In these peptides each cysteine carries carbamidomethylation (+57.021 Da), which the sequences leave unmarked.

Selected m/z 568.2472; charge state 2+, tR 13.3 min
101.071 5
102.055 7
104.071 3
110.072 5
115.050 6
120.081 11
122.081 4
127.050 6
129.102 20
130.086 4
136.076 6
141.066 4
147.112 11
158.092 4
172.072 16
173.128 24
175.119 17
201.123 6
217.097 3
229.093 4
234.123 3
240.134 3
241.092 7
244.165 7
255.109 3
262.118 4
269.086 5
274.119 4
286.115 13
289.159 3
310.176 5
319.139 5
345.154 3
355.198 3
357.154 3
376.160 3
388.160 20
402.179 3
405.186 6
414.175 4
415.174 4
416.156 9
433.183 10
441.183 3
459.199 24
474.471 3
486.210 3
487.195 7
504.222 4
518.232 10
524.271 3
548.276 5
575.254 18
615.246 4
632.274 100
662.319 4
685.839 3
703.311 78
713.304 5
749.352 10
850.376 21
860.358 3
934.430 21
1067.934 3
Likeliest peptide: GGGNFAGGGGGGDR
Match confidence: near certain
Other contenders: n/a
Modifications: none | Formula: C44H66N18O18 | Calculated monoisotopic mass: 1134.4802 Da | Error: -0.4 ppm | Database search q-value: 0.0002 | Observed mass: 1134.480 Da | Order taken from the database: G9-D13
Peak identities: b(2) = 115.050; F immonium = 120.081; y(1)-NH3 = 158.092; b(3) = 172.072; y(1) = 175.119; int. GGN = 229.093; int. NF-CO = 234.123; int. NF = 262.118; b(4)-NH3 = 269.086; b(4) = 286.115; int. GNF = 319.139; int. GGNF = 376.160; a(5) = 405.186; b(5)-H2O = 415.174; b(5)-NH3 = 416.156; b(5) = 433.183; b(6)-H2O = 486.210; b(6)-NH3 = 487.195; b(6) = 504.222; y(6) = 518.232; y(7) = 575.254; y(8)-NH3 = 615.246; y(8) = 632.274; y(9) = 703.311; y(10) = 850.376
Further peaks fit a co-eluting peptide: SLGGASNSTAGGR/2 at m/z 567.78, with b(2) = 201.123; y(3) = 289.159; y(6) = 548.276; y(7) = 662.319; y(8) = 749.352; y(11) = 934.430

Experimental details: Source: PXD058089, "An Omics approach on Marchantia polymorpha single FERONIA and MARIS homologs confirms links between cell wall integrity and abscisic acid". Sample organism: Marchantia polymorpha. Recorded for this sample: run type: fraction series; material: thallus with rhizoids; pooled conditions: Tak-1, Tak-2, Mpfer-1, Mpmri-1; extract: strong cation exchange fractionation; fraction: SCX fraction 6. Peptides were produced with trypsin as the protease. Spectra were acquired by HCD fragmentation; the instrument was Q Exactive Plus.